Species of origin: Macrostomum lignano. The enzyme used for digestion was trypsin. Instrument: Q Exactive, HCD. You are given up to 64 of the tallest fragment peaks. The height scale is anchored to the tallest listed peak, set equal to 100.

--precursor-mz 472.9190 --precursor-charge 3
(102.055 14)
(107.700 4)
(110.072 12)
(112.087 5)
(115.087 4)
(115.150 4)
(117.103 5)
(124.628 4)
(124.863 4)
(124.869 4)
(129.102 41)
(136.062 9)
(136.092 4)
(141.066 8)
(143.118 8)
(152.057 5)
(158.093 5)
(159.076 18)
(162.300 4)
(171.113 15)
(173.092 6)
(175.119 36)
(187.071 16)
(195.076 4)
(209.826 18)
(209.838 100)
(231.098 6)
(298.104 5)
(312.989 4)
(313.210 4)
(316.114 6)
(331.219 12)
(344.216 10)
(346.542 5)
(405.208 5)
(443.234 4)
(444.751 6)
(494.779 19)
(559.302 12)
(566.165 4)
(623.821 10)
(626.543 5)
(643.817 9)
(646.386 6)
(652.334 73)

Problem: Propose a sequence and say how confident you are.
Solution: {"IGEETAEVKERR": "99%"}

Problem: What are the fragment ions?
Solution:
102.055: immonium E
112.087: immonium R-NH3
143.118: a2
158.093: y1-NH3
171.113: b2
175.119: y1
298.104: int GEE-H2O
313.210: y2-H2O
316.114: int GEE
331.219: y2
344.216: y5 2+
443.234: y3-NH3
494.779: y8 2+
559.302: y9 2+
623.821: y10 2+
643.817: y11-NH3 2+
652.334: y11 2+

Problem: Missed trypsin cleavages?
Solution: Yes: after K9 and R11 (2 in all).

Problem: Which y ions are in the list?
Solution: y1, y2, y5, y8, y9, y10 and y11.

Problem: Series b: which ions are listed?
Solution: b2.

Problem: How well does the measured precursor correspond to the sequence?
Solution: By calculation the m/z is 472.9196, which means an error of -1.2 ppm.